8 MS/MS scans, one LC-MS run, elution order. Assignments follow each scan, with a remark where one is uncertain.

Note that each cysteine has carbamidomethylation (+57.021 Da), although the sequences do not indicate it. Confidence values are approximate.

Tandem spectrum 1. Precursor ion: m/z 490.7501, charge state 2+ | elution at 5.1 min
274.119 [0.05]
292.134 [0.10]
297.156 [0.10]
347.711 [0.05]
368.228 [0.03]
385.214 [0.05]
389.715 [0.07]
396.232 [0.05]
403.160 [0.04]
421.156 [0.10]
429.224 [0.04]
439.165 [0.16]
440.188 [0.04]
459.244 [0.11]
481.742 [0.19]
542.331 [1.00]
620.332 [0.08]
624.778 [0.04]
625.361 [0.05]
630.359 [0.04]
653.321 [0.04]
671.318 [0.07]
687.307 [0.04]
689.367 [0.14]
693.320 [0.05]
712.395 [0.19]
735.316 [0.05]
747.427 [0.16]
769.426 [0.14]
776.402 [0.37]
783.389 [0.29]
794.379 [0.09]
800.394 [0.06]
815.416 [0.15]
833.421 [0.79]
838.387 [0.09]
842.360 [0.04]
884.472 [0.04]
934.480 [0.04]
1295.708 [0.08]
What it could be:
  FGSM[Oxidation]PAQVK (0.99)
Theoretical neutral mass: 979.4797 Da; Mass error: +6.1 ppm; Matched intensity: 63%; Bonds covered: 5 of 8; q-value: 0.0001
Peak annotations:
m/z 274.119: b3-H2O
m/z 297.156: PAQ internal
m/z 421.156: b4-H2O
m/z 439.165: b4
m/z 481.742: precursor-H2O++
m/z 542.331: y5
m/z 671.318: b7-CH4SO
m/z 689.367: y6
m/z 735.316: b7
m/z 769.426: y8-CH4SO
m/z 776.402: y7
m/z 815.416: y8-H2O
m/z 833.421: y8

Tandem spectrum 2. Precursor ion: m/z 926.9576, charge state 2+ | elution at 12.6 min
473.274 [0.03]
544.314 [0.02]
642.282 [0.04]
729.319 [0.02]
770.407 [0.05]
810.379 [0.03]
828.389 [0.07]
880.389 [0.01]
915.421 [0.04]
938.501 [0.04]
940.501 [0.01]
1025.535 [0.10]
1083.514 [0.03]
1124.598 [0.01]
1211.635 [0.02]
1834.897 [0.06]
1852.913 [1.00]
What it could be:
  AAAEGGNASVSPAPEAPTAGK (0.90)
Theoretical neutral mass: 1851.8963 Da; Mass error: +2.4 ppm; Matched intensity: 95%; Bonds covered: 7 of 20; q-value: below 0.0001
Peak annotations:
m/z 473.274: y5
m/z 544.314: y6
m/z 642.282: b8
m/z 729.319: b9
m/z 770.407: y8
m/z 810.379: b10-H2O
m/z 828.389: b10
m/z 915.421: b11
m/z 938.501: y10
m/z 1025.535: y11
m/z 1083.514: b13
m/z 1124.598: y12
m/z 1211.635: y13
m/z 1852.913: precursor

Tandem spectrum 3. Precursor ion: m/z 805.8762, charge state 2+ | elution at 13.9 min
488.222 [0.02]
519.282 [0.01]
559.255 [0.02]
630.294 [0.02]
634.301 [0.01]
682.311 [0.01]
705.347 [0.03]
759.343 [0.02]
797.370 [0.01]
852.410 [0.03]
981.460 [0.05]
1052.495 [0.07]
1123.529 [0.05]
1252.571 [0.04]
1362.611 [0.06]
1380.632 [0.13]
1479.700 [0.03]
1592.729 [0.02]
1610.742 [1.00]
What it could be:
  MVQEAAEFADEDKK (0.99)
Theoretical neutral mass: 1609.7294 Da; Mass error: +5.2 ppm; Matched intensity: 99%; Bonds covered: 10 of 13; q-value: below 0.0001
Peak annotations:
m/z 488.222: b4
m/z 519.282: y4
m/z 559.255: b5
m/z 630.294: b6
m/z 634.301: y5
m/z 682.311: y12-NH3++
m/z 705.347: y6
m/z 759.343: b7
m/z 797.370: precursor-NH3++
m/z 852.410: y7
m/z 981.460: y8
m/z 1052.495: y9
m/z 1123.529: y10
m/z 1252.571: y11
m/z 1362.611: y12-H2O
m/z 1380.632: y12
m/z 1479.700: y13
m/z 1610.742: precursor

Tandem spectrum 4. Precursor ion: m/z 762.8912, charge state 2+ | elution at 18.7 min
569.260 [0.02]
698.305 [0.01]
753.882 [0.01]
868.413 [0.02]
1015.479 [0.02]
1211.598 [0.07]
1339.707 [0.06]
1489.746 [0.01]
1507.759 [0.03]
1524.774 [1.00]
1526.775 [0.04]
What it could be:
  ANKPVFGIEYSGDK (0.90)
Theoretical neutral mass: 1523.7620 Da; Mass error: +3.8 ppm; Matched intensity: 93%; Bonds covered: 6 of 13; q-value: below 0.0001
Peak annotations:
m/z 569.260: y5
m/z 698.305: y6
m/z 753.882: precursor-H2O++
m/z 868.413: y8
m/z 1015.479: y9
m/z 1211.598: y11
m/z 1339.707: y12
m/z 1524.774: precursor

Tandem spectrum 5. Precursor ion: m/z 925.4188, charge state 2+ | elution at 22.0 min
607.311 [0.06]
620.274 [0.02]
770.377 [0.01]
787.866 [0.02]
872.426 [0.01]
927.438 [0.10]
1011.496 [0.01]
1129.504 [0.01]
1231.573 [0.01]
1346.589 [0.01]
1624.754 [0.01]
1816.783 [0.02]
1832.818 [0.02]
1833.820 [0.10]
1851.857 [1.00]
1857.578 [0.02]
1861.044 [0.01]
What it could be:
  YNGGLDTEETYPYEAK (0.90)
Theoretical neutral mass: 1848.8054 Da; Mass error: +9.5 ppm; Matched intensity: 7%; Bonds covered: 4 of 15; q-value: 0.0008
Peak annotations:
m/z 607.311: y5
m/z 620.274: b6
m/z 770.377: y6
m/z 1129.504: y9

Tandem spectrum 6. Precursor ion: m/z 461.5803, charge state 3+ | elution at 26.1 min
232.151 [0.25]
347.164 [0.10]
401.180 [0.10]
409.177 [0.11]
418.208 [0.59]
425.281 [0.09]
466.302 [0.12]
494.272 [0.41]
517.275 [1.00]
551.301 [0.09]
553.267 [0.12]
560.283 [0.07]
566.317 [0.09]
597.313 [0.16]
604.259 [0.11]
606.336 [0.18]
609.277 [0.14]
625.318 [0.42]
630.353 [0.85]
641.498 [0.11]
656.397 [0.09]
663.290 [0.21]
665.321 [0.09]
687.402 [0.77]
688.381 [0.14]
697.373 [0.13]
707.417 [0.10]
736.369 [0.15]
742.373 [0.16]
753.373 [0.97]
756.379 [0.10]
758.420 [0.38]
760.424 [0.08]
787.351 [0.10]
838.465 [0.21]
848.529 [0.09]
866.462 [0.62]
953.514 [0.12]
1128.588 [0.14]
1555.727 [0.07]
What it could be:
  HVGLSMAGLVADGR (0.90)
Theoretical neutral mass: 1381.7136 Da; Mass error: +3.9 ppm; Matched intensity: 59%; Bonds covered: 6 of 13; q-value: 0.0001
Peak annotations:
m/z 347.164: y3
m/z 401.180: y4-NH3
m/z 418.208: y4
m/z 494.272: b5
m/z 517.275: y5
m/z 625.318: b6
m/z 630.353: y6
m/z 753.373: b8
m/z 758.420: y8
m/z 838.465: a9
m/z 866.462: b9
m/z 1128.588: y12-H2O

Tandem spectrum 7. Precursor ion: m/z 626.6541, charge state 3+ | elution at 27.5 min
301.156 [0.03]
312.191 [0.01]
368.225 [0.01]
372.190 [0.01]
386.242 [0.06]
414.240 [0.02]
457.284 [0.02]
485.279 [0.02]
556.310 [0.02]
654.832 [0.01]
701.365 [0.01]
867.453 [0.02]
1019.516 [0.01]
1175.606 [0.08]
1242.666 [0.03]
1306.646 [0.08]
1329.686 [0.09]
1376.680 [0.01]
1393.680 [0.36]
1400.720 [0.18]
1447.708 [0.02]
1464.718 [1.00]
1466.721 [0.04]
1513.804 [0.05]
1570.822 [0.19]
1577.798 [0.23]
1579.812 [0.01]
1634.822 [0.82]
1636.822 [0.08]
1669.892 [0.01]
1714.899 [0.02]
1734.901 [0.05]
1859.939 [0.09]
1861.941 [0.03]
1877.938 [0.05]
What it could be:
  SGVGIASMGVM[Oxidation]RPELAMR (0.45)
  SGVGIASMGVMRPELAM[Oxidation]R (0.45)
Peak annotations for the first candidate:
m/z 386.242: a5
m/z 414.240: b5
m/z 485.279: b6
m/z 867.453: y16++
m/z 1019.516: y8
m/z 1175.606: y10
m/z 1306.646: y11
m/z 1329.686: y12-CH4SO
m/z 1393.680: y12
m/z 1400.720: y13-CH4SO
m/z 1464.718: y13
m/z 1513.804: y14-CH4SO
m/z 1570.822: y15-CH4SO
m/z 1577.798: y14
m/z 1634.822: y15
m/z 1669.892: y16-CH4SO
m/z 1877.938: precursor

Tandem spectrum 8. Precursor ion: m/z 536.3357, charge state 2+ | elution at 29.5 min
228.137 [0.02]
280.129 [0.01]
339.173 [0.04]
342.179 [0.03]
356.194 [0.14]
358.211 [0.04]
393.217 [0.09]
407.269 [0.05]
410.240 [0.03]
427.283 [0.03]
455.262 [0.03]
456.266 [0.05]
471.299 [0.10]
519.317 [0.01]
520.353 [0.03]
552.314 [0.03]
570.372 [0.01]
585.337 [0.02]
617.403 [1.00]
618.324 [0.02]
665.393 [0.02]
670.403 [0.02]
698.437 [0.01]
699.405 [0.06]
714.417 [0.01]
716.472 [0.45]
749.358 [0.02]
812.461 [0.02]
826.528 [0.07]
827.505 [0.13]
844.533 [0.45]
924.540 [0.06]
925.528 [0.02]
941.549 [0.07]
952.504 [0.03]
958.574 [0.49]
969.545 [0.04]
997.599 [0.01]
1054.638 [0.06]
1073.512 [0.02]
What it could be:
  INQVPIFIK (0.99)
Theoretical neutral mass: 1070.6488 Da; Mass error: +7.5 ppm; Matched intensity: 81%; Bonds covered: 7 of 8; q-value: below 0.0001
Peak annotations:
m/z 228.137: b2
m/z 339.173: b3-NH3
m/z 342.179: NQV internal
m/z 356.194: b3
m/z 358.211: PIF internal
m/z 407.269: y3
m/z 455.262: b4
m/z 471.299: PIFI internal
m/z 520.353: y4
m/z 552.314: b5
m/z 617.403: y5
m/z 665.393: b6
m/z 716.472: y6
m/z 812.461: b7
m/z 827.505: y7-NH3
m/z 844.533: y7
m/z 941.549: y8-NH3
m/z 958.574: y8

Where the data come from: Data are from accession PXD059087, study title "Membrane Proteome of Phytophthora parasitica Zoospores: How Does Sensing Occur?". The sample was prepared from Phytophthora nicotianae. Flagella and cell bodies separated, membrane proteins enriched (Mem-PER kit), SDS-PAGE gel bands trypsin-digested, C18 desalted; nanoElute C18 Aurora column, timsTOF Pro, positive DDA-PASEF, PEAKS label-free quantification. Experimental condition: material: zoospore flagella membrane fraction; time: zoospore stage; medium: V8 liquid medium, then 2% water agar for 7 days, zoospores released in water; extract: membrane-enriched (Mem-PER), SDS-PAGE gel band in-gel tryptic digest. Proteins were subjected to digestion with trypsin. Run on timsTOF Pro.